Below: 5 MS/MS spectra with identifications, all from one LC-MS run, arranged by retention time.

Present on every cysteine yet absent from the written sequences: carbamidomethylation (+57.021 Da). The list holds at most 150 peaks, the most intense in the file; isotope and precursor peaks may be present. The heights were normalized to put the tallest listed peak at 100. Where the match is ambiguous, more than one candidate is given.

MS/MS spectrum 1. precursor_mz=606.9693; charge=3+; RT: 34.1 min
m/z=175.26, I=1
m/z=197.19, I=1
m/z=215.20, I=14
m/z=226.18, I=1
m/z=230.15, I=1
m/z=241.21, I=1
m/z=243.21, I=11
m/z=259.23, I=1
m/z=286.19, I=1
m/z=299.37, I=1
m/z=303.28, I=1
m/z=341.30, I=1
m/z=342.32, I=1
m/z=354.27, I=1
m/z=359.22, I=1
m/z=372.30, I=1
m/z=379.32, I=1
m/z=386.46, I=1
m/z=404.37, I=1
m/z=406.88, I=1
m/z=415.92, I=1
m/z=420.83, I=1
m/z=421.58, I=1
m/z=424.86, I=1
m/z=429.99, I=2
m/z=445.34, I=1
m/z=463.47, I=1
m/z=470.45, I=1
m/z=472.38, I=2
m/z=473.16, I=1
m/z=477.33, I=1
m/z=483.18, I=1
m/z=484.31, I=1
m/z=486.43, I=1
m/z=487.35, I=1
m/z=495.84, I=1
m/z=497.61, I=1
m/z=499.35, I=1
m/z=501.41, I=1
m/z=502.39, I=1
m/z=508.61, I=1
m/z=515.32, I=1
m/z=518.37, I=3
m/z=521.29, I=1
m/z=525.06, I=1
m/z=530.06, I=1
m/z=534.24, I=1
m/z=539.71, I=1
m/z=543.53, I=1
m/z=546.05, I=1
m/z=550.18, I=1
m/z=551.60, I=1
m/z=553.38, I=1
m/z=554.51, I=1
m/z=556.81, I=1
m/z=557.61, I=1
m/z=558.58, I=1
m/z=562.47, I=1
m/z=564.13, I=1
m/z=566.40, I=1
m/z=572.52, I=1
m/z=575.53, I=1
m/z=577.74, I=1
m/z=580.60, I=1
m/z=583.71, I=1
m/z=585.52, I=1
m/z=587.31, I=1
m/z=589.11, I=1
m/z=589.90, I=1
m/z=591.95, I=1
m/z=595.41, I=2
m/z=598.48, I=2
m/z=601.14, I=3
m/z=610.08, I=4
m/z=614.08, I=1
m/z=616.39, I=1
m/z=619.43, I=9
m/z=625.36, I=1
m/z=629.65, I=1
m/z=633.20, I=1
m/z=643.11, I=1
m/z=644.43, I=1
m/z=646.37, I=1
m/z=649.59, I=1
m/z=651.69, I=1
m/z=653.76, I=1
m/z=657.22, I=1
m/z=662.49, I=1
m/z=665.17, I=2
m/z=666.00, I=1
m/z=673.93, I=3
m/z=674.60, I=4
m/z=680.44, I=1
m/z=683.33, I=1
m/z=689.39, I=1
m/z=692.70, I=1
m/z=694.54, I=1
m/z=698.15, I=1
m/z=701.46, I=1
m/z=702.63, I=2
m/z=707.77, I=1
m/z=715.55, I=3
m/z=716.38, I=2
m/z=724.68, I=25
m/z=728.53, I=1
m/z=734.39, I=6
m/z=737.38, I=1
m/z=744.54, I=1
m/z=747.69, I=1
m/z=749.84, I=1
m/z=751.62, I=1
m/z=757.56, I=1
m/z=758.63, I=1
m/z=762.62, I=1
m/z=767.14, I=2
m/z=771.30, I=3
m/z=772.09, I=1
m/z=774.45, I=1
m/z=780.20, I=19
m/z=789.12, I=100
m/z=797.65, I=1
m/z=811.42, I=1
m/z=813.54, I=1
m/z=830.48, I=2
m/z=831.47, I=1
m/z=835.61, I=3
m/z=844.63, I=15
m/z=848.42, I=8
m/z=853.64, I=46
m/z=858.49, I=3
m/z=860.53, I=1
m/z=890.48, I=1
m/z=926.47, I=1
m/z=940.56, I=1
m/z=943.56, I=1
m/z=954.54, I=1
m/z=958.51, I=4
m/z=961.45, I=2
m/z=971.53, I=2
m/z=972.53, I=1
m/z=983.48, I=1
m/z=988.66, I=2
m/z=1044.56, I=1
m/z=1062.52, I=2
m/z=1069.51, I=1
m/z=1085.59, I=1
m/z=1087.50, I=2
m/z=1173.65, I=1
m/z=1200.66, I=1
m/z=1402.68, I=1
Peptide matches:
  LEETQRTLNDTNTQR, almost certain
Assigned peaks: 215.20 = a2, 243.21 = b2, 518.37 = y4, 610.08 = y10++, 619.43 = y5, 673.93 = y11++, 715.55 = y12-H2O++, 724.68 = y12++, 734.39 = y6, 780.20 = y13-H2O++, 789.12 = y13++, 844.63 = y14-H2O++, 848.42 = y7, 853.64 = y14++, 858.49 = b7, 1062.52 = y9

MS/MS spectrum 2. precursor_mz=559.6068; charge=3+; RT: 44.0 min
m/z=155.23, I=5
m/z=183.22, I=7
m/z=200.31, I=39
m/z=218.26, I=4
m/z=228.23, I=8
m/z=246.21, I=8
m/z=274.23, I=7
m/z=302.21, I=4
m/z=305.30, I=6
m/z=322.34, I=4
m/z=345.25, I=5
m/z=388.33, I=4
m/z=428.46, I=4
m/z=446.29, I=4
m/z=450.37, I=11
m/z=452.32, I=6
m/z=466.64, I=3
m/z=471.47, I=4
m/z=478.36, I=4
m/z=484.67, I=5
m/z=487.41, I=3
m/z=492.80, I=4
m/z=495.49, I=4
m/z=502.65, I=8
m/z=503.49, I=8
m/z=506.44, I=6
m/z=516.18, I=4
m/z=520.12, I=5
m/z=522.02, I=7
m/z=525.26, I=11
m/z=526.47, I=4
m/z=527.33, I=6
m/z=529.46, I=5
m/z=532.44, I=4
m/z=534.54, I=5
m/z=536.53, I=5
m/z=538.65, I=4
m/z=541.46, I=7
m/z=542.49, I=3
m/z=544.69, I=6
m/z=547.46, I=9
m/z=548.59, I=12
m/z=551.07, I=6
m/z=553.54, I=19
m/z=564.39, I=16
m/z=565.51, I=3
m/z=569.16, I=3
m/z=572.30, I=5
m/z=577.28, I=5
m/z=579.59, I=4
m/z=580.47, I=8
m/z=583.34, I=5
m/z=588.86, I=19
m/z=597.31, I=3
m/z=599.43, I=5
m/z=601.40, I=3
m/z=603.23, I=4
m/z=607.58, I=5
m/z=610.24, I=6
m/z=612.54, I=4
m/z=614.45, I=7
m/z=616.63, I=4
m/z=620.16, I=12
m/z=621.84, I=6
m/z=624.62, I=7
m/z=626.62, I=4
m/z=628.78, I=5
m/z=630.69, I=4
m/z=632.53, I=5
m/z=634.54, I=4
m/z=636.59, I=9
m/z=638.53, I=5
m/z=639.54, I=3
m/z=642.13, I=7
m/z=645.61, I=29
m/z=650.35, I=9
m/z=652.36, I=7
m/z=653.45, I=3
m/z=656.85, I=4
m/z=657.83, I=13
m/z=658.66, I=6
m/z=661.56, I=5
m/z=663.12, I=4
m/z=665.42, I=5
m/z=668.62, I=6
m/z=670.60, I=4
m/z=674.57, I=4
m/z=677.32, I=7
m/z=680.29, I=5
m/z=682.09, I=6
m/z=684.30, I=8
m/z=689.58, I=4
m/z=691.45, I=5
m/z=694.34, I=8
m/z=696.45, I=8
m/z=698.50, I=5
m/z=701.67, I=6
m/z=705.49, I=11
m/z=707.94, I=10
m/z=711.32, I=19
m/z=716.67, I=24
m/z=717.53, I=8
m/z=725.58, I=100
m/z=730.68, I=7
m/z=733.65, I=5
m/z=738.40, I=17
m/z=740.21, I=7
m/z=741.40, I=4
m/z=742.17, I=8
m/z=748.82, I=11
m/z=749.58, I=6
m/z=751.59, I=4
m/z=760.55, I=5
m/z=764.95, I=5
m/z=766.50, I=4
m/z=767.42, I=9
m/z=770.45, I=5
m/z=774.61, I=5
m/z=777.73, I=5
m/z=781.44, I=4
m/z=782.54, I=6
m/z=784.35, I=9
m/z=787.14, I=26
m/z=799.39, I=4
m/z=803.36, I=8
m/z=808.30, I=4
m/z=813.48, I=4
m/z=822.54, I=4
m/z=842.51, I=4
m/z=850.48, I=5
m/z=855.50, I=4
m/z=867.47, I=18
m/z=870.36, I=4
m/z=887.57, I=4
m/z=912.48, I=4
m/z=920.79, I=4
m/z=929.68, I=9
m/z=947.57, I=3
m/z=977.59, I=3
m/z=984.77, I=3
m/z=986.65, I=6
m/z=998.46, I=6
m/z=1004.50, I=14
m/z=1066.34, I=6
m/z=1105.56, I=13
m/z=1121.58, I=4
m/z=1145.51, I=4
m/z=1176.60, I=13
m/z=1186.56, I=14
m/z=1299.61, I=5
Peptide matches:
  NICLATHESAQFSAK, almost certain
Assigned peaks: 200.31 = a2 or y2-H2O, 218.26 = y2, 228.23 = b2, 305.30 = y3, 452.32 = y4, 502.65 = y9++, 553.54 = y10++, 572.30 = b5, 580.47 = y5 or y11-NH3++, 588.86 = y11++, 636.59 = y12-H2O++, 645.61 = y12++, 725.58 = y13++, 738.40 = y7, 867.47 = y8, 1004.50 = y9, 1105.56 = y10, 1176.60 = y11

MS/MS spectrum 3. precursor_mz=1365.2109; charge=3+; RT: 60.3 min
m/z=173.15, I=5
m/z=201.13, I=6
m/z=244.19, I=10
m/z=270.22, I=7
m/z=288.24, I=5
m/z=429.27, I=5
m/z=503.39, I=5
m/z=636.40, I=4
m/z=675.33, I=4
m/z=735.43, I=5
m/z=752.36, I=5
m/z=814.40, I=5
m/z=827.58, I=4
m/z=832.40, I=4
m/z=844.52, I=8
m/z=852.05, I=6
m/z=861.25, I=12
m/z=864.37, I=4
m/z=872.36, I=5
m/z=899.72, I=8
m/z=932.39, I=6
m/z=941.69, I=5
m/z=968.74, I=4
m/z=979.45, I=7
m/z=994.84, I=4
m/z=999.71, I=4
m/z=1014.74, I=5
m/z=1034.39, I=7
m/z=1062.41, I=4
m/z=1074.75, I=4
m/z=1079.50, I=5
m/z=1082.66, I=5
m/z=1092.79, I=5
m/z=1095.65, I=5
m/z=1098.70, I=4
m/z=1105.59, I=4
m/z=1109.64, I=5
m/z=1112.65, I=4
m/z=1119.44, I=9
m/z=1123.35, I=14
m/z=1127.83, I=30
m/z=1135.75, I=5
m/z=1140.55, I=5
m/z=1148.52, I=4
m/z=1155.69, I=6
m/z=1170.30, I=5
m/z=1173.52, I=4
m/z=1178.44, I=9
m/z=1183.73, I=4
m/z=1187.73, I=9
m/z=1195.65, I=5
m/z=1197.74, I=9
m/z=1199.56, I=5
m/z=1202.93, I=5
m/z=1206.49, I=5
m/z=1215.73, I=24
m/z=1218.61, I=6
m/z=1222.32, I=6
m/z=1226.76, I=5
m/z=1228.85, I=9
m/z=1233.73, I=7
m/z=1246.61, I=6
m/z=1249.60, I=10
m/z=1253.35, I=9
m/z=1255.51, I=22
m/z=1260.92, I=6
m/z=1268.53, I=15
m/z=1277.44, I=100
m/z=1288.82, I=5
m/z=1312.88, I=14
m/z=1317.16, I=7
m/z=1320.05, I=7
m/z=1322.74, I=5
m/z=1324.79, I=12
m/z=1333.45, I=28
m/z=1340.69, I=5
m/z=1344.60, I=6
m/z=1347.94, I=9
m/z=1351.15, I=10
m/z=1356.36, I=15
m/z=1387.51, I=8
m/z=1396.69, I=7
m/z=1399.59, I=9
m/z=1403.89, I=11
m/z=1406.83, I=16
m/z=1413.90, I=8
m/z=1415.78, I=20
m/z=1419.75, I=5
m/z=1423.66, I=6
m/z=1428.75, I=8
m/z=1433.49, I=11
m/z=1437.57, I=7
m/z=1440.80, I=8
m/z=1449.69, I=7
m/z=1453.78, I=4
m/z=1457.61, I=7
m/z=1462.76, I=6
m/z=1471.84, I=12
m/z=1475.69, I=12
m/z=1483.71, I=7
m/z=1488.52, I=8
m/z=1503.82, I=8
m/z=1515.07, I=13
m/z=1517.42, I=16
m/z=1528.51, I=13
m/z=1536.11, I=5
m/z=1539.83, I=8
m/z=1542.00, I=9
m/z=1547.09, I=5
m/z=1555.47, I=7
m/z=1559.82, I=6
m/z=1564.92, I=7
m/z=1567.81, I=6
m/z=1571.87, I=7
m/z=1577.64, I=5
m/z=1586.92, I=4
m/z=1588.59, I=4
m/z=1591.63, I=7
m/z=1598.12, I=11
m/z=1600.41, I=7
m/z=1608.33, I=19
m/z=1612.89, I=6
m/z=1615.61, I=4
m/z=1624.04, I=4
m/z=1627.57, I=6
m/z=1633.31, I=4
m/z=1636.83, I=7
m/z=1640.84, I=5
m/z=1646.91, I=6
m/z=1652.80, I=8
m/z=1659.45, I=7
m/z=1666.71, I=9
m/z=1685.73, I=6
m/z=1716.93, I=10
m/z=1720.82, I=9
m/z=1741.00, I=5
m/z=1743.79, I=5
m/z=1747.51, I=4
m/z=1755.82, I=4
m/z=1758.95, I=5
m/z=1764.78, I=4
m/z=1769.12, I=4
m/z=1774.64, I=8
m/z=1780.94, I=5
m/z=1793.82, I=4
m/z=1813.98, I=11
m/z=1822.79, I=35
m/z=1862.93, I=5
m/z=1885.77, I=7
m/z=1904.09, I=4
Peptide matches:
  SLSYPDTDCNEFCMEGCFCPSGLYRDEQGDCVPK, highly likely
Assigned peaks: 173.15 = a2, 201.13 = b2, 244.19 = y2, 288.24 = b3, 503.39 = y4, 675.33 = y6, 932.39 = y8, 1123.35 = y19++, 1178.44 = b19-H2O++ or y20-H2O++, 1187.73 = y20++ or b19++, 1253.35 = y21++, 1333.45 = y22++, 1406.83 = y23++, 1515.07 = b25-H2O++, 1528.51 = y25++, 1608.33 = y26++, 1720.82 = y15

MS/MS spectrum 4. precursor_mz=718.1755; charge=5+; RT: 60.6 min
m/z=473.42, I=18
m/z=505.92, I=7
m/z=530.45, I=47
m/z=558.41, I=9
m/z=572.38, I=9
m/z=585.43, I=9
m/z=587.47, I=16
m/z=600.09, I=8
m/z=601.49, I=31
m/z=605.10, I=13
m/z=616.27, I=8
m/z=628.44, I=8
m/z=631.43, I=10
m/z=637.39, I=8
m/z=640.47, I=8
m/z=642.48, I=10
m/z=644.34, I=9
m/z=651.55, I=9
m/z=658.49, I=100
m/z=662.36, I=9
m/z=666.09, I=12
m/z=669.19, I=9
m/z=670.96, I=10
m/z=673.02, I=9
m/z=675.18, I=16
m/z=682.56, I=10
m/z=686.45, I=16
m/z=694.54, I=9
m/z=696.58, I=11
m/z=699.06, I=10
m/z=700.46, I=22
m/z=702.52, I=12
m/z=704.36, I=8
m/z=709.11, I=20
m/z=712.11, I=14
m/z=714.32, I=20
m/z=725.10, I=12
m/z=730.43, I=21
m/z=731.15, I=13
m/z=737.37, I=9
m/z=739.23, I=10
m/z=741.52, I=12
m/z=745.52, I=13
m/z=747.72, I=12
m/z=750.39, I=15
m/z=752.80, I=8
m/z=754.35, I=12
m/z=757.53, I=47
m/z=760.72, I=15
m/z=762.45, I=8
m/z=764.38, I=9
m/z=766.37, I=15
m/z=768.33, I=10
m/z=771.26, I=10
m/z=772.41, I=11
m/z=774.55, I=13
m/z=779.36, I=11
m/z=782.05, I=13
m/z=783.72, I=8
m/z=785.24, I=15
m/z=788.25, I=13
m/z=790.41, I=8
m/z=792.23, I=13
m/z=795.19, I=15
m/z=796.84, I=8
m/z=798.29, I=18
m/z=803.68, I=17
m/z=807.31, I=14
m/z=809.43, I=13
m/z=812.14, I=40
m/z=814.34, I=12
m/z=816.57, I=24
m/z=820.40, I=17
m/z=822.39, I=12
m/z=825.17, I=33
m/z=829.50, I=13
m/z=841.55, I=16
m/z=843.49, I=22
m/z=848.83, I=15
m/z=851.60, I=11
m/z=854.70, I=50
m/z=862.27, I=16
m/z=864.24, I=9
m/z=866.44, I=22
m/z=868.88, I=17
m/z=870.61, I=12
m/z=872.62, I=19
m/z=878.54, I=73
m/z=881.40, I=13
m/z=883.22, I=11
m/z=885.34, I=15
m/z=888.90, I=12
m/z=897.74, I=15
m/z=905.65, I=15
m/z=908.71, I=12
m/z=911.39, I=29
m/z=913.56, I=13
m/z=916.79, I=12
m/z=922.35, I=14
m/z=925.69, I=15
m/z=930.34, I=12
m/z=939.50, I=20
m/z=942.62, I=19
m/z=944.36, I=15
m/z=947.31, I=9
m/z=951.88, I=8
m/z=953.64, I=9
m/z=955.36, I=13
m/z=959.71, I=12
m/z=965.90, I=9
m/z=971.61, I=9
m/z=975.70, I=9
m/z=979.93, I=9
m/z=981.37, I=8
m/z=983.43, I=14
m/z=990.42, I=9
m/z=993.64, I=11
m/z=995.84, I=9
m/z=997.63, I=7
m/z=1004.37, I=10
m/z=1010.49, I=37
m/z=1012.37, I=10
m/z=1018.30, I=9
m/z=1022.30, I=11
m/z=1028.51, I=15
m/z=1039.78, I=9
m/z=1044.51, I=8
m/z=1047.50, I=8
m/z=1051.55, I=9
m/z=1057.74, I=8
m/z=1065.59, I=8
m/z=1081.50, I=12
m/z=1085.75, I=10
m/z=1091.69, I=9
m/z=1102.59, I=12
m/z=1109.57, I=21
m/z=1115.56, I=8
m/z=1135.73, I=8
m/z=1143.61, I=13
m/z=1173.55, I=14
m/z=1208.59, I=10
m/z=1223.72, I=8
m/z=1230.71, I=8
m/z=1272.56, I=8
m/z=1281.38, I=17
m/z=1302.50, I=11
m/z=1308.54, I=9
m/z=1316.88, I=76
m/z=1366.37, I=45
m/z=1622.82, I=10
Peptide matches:
  KNVSAKISDSISTQYPVVDHEFDAVVVGAGGAGLR, almost certain
Assigned peaks: 473.42 = y5, 530.45 = y6, 601.49 = y7, 628.44 = b6, 640.47 = y8-H2O, 658.49 = y8, 741.52 = b7, 757.53 = y9, 812.14 = b15++, 854.70 = b23+++, 878.54 = b24+++, 885.34 = y18++, 959.71 = b18++, 1085.75 = b20++, 1223.72 = b22++, 1230.71 = b12, 1281.38 = b23++, 1316.88 = b24++, 1366.37 = b25++

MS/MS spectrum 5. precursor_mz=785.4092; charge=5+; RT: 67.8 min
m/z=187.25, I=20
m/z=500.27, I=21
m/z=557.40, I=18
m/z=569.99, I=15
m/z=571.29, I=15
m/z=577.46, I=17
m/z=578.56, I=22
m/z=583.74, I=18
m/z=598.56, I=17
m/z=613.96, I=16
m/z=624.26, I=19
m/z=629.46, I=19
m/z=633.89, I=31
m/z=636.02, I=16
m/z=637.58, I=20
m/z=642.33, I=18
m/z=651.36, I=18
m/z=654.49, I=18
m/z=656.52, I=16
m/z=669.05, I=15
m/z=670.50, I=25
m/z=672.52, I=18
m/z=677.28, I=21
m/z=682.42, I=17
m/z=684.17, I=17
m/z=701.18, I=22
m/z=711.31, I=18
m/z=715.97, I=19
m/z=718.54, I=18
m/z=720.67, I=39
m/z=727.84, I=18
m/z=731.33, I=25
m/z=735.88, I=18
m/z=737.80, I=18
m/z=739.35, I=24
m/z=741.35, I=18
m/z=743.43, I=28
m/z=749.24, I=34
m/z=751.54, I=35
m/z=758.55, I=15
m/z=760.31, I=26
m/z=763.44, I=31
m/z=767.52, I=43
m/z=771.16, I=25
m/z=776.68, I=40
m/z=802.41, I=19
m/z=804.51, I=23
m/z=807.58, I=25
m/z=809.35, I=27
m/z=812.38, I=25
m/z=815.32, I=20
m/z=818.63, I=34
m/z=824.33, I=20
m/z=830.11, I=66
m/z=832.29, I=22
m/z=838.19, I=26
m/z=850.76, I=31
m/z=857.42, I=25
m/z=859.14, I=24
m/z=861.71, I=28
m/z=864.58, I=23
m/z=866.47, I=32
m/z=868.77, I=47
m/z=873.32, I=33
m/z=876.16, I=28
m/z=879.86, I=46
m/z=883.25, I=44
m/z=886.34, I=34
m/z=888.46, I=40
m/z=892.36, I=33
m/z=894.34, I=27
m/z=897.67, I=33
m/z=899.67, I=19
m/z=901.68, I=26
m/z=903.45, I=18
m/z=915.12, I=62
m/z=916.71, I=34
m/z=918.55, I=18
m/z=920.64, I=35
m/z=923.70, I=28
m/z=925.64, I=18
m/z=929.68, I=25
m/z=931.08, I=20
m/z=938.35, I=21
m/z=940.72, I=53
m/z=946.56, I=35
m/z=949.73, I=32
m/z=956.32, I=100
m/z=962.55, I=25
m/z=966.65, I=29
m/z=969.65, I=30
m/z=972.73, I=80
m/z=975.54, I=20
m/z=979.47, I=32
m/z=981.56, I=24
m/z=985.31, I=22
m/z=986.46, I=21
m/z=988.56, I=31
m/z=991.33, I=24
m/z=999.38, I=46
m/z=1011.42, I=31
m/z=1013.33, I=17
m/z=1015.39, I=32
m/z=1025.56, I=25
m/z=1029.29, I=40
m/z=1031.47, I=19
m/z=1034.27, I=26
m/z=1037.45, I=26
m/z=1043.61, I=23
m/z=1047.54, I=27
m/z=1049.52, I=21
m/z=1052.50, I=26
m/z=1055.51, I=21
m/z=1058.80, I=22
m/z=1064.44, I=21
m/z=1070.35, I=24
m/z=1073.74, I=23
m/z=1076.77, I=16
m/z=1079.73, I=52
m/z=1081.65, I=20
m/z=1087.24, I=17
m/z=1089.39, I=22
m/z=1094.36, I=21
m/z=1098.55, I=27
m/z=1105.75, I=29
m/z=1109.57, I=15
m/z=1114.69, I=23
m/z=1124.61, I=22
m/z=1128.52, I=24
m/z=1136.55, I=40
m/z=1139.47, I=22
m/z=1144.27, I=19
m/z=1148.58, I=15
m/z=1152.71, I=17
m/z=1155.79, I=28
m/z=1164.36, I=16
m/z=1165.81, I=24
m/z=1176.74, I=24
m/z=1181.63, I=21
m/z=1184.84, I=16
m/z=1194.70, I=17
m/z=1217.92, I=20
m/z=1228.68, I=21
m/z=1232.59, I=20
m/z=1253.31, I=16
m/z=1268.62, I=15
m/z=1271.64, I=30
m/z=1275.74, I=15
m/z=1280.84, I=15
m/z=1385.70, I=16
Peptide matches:
  LSDGGKAANANVGIGDIVLTIDGISADGM(ox)THLEAQNKIK, highly likely
Assigned peaks: 629.46 = b7, 915.12 = y17++, 972.73 = y18++, 999.38 = b11, 1029.29 = y19++, 1076.77 = b23++, 1079.73 = y20++, 1098.55 = b12, 1136.55 = y21++, 1176.74 = b25++ or y22-H2O++, 1181.63 = y10, 1268.62 = b14, 1385.70 = y12

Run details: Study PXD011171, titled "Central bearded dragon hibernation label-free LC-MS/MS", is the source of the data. This one is from Pogona vitticeps. The study profiles transcriptome and proteome changes across the hibernation season in a reptile, the central bearded dragon. Brain, heart and skeletal muscle were taken from three male animals per time point; proteomics compared late hibernation with 2 months post-arousal using label-free quantification. Proteins were proteolysed with trypsin. Source instrument: Orbitrap Fusion Lumos. Low-resolution MS/MS; allow 0.5 m/z on fragment masses.